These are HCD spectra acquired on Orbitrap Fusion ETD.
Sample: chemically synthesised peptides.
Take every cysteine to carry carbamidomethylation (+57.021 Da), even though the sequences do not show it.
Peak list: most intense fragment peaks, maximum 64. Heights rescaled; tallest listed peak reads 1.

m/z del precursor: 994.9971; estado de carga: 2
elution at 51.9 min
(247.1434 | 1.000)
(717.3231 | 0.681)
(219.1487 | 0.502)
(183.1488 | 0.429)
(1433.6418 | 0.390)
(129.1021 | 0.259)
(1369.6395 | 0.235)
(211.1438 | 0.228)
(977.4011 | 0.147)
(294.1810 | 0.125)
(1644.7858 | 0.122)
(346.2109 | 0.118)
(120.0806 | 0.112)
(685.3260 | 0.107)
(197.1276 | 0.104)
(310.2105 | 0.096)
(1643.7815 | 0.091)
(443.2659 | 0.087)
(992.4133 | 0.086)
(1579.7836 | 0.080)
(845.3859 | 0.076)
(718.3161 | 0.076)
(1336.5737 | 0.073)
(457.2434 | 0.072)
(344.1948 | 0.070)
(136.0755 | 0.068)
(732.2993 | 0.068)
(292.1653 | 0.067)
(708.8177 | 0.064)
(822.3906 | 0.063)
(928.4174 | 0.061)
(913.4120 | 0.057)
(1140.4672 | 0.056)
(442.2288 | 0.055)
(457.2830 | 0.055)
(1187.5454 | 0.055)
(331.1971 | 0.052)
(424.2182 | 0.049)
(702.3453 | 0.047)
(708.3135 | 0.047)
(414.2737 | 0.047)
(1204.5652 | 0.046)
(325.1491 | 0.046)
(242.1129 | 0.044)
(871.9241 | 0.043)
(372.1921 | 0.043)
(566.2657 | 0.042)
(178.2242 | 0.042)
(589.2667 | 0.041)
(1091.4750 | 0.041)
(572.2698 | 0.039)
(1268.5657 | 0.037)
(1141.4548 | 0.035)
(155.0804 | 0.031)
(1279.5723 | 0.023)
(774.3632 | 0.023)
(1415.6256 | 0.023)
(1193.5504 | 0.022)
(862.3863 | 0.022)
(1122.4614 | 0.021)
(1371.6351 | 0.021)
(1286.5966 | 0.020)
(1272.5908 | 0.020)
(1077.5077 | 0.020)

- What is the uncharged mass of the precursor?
  Take the m/z, subtract 1.00728, multiply what remains by 2, and you get 1987.980 Da.

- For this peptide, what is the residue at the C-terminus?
  Residue: phenylalanine (F).

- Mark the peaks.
  294.1810: y2, 457.2434: y3, 572.2698: y4, 732.2993: y5, 845.3859: y6, 992.4133: y7, 1091.4750: y8, 1279.5723: y10, 1336.5737: y11, 1433.6418: y12, 717.3231: y12++, 1643.7815: y14, 822.3906: y14++, 871.9241: y15++, 247.1434: b2, 346.2109: b3, 443.2659: b4, 928.4174: y7-CH4SO, 1272.5908: y11-CH4SO, 1369.6395: y12-CH4SO, 1415.6256: y12-H2O, 685.3260: y12-CH4SO++, 708.3135: y12-H2O++, 708.8177: y12-NH3++, 1579.7836: y14-CH4SO, 219.1487: a2, 155.0804: int PG, 183.1488: int PL-CO, 197.1276: int VP, 211.1438: int PL, 242.1129: int PGS, 292.1653: int YK, 310.2105: int VPL, 344.1948: int FVP, 442.2288: int PGSTV, 457.2830: int FVPL, 589.2667: int PGSTVM(ox), 120.0806: immonium F, 136.0755: immonium Y, 1644.7858: y14 isotope

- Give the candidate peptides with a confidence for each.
  VFVPLPGSTVM(ox)LCDYKF
Probability: 0.99

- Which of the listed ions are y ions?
  y2, y3, y4, y5, y6, y7, y8, y10, y11, y12, y14 and y15.

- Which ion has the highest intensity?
  The ion observed at m/z 247.1434 is b2. It represents the first 2 residues (VF), charge 1+.

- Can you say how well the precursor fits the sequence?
  theoretical_mz=994.9966; error=+0.5 ppm.

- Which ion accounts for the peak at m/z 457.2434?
  mz=457.2434; ion=y3; description=the last 3 residues (YKF), charge 1+